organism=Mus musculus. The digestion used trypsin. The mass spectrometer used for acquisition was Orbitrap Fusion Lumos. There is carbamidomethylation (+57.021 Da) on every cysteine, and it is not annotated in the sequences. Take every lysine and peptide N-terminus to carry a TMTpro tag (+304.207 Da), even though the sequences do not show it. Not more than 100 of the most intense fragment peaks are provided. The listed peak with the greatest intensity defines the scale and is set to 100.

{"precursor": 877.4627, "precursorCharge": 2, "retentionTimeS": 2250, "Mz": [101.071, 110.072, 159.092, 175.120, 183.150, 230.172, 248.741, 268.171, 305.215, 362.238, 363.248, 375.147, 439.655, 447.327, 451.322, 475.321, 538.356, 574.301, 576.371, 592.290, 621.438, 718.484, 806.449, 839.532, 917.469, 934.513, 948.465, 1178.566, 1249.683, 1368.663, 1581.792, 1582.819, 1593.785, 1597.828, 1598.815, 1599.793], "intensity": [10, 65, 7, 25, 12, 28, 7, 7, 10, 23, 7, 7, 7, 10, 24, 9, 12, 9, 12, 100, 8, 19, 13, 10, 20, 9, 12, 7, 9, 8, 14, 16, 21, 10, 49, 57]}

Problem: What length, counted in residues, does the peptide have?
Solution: The peptide is 13 residues long.

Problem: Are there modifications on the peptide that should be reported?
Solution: None to report.

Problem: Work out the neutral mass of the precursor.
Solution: 1752.911 Da, where the mass equals 2 times (m/z − 1.00728).

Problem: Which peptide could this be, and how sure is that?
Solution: GITTEQLDSLGCR
Posterior probability: 99%

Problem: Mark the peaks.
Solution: Imm-Q = 101.071 | y1 = 175.120 | cleaved tag = 305.215 | b1 = 362.238 | y3-NH3 = 375.147 | a2 = 447.327 | b2 = 475.321 | b3 = 576.371 | y5 = 592.290 | b5 = 806.449 | b6 = 934.513 | y8 = 948.465 | y10 = 1178.566 | b9 = 1249.683